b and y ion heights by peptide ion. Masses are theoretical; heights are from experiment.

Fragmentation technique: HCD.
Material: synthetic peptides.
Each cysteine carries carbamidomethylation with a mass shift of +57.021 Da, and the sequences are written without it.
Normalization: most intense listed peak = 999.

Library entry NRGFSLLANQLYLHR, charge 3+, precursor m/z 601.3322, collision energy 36
175.119 490 y1
312.178 220 y2
415.238 619 y6 2+
425.262 320 y3
430.243 40 b8 2+
562.273 340 b5
588.325 829 y4
675.357 999 b6
701.409 470 y5
788.441 539 b7
829.468 190 y6
859.478 350 b8
943.511 220 y7
973.521 210 b9
1014.548 230 y8

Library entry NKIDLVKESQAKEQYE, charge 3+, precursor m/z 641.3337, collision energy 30
148.060 379 y1
243.145 655 b2
311.124 482 y2
342.208 241 b6 2+
356.229 517 b3
439.182 34 y3
470.777 69 b8 2+
471.256 172 b4
584.340 172 b5
620.296 344 y10 2+
669.830 103 y11 2+
677.888 69 b12 2+
683.409 276 b6
696.320 172 y5
726.372 172 y12 2+
767.357 276 y6
783.886 689 y13 2+
806.439 138 b14 2+
840.428 999 y14 2+
895.416 69 y7
904.475 69 y15 2+
982.448 207 y8
1111.490 138 y9
1239.585 103 y10

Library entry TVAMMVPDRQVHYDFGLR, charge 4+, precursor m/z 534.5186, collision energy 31
175.119 50 y1
201.123 240 b2
272.160 40 b3
454.225 50 y7 2+
492.293 250 y4
501.588 140 y12 3+
534.611 70 y13 3+
578.291 70 y14 3+
607.320 70 y5
621.971 100 y15 3+
645.650 250 y16 3+
645.839 130 y10 2+
751.879 999 y12 2+
770.383 140 y6
801.413 250 y13 2+
866.933 440 y14 2+
907.442 50 y7
932.453 40 y15 2+